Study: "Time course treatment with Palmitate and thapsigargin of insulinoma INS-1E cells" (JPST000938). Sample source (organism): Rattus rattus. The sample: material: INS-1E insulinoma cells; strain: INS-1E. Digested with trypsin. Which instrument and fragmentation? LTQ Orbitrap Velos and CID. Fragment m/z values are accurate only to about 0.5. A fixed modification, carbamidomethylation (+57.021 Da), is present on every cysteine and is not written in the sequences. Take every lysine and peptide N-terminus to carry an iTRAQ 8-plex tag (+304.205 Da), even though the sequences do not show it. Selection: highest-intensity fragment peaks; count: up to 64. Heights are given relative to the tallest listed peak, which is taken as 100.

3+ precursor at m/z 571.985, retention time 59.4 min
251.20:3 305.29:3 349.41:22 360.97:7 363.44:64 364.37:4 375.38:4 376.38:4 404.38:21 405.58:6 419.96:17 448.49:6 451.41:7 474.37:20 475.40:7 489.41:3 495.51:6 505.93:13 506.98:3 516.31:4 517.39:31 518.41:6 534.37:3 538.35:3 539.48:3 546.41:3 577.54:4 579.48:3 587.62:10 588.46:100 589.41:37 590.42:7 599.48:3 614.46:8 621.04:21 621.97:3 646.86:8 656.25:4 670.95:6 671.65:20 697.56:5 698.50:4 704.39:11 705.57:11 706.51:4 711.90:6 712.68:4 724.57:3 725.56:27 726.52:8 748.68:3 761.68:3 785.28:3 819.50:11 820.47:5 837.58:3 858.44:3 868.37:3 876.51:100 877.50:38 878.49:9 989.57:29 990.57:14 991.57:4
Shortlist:
#1 VLAHIGDDDVTVR (confidence 0.99)
PTMs: only the fixed ones | Chemical formula: C67[13C]7H124N21[15N]O24 | Cleavages seen: 10 of 12 | Measured neutral mass: 1712.933 Da
Explained peaks:
251.20 3 n/a
305.29 3 n/a
349.41 22 n/a
360.97 7 n/a
363.44 64 b_4²⁺
364.37 4 n/a
375.38 4 y_3
376.38 4 n/a
404.38 21 b_1
405.58 6 n/a
419.96 17 b_5²⁺
448.49 6 b_6²⁺
451.41 7 n/a
474.37 20 y_4
475.40 7 y_4 M+1
489.41 3 a_2
495.51 6 y_9²⁺
505.93 13 b_7²⁺
506.98 3 n/a
516.31 4 n/a
517.39 31 b_2
518.41 6 b_2 M+1
534.37 3 n/a
538.35 3 n/a
539.48 3 n/a
546.41 3 n/a
577.54 4 n/a
579.48 3 n/a
587.62 10 n/a
588.46 100 b_3
589.41 37 y_5
590.42 7 y_5 M+1
599.48 3 y_11²⁺
614.46 8 n/a
621.04 21 b_9²⁺
621.97 3 n/a
646.86 8 n/a
656.25 4 n/a
670.95 6 n/a
671.65 20 n/a
697.56 5 n/a
698.50 4 n/a
704.39 11 y_6
705.57 11 n/a
706.51 4 n/a
711.90 6 n/a
712.68 4 n/a
724.57 3 n/a
725.56 27 b_4
726.52 8 b_4 M+1
748.68 3 n/a
761.68 3 n/a
785.28 3 n/a
819.50 11 y_7
820.47 5 y_7 M+1
837.58 3 n/a
858.44 3 y_8-H2O
868.37 3 n/a
876.51 100 y_8
877.50 38 y_8 M+1
878.49 9 n/a
989.57 29 y_9
990.57 14 y_9 M+1
991.57 4 n/a